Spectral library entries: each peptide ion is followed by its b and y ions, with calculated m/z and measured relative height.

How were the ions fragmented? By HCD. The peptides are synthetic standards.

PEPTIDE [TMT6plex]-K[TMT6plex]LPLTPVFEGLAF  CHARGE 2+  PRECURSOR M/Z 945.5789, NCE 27
237.12 5 y2+
536.27 3 y5+
587.43 4 b1+
604.41 19 b7++
677.95 17 b8++
683.34 3 y6+
700.51 10 b2+
742.47 37 b9++
770.98 100 b10++
827.52 98 b11++
863.04 88 b12++
879.46 5 y8+
910.65 5 b4+
1011.70 16 b5+
1190.65 3 y11+
1207.82 7 b7+
1354.89 4 b8+
1483.93 3 b9+

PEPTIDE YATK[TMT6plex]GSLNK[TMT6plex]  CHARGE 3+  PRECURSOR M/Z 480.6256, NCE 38
235.11 26 b2+
336.16 3 b3+
376.28 58 y1+
490.32 89 y2+
552.86 31 y6++
603.38 100 y7++
638.90 21 y8++
690.43 15 y4+
747.46 29 y5+
837.47 4 b6+

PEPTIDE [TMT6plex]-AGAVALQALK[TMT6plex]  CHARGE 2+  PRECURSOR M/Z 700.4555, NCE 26
301.21 52 b1+
358.23 13 b2+
376.28 89 y1+
401.27 6 y5++
429.27 54 b3+
489.36 41 y2+
528.33 89 b4+
560.40 66 y3+
599.37 72 b5+
688.46 67 y4+
712.46 59 b6+
801.54 55 y5+
840.51 61 b7+
872.58 100 y6+
911.55 55 b8+
971.65 43 y7+
1024.64 63 b9+
1042.68 15 y8+
1099.70 56 y9+

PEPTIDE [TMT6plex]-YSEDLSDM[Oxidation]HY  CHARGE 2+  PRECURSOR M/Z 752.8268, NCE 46
319.14 15 y2+
393.23 18 b1+
480.27 14 b2+
609.31 18 b3+
724.34 100 b4+
837.42 11 b5+
924.45 7 b6+
1039.48 27 b7+

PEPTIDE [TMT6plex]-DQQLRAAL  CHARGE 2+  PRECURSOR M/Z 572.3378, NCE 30
132.10 13 y1+
203.14 20 y2+
274.18 5 y3+
345.20 93 b1+
430.28 6 y4+
435.75 100 b5++
471.27 29 b6++
473.26 14 b2+
506.79 64 b7++
543.36 6 y5+
601.31 36 b3+
671.42 5 y6+
714.40 11 b4+
799.48 34 y7+

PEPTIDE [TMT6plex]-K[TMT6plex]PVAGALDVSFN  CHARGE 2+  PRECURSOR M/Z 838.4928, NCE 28
133.06 5 y1+
280.13 10 y2+
367.16 5 y3+
466.23 2 y4+
491.83 7 b6++
548.37 13 b7++
587.43 19 b1+
605.88 100 b8++
655.42 81 b9++
698.93 79 b10++
772.47 17 b11++
783.55 4 b3+
854.59 4 b4+
911.61 1 b5+
982.64 3 b6+
1089.56 3 y11+
1095.73 4 b7+
1210.76 8 b8+
1309.82 7 b9+
1396.86 4 b10+

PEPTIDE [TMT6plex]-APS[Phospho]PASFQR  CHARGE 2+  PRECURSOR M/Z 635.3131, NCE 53
175.12 70 y1+
301.21 100 b1+
303.18 10 y2+
353.19 4 y6++
398.26 8 b2+
450.25 4 y3+
485.21 2 y8++
537.28 6 y4+
608.32 4 y5+
705.37 10 y6+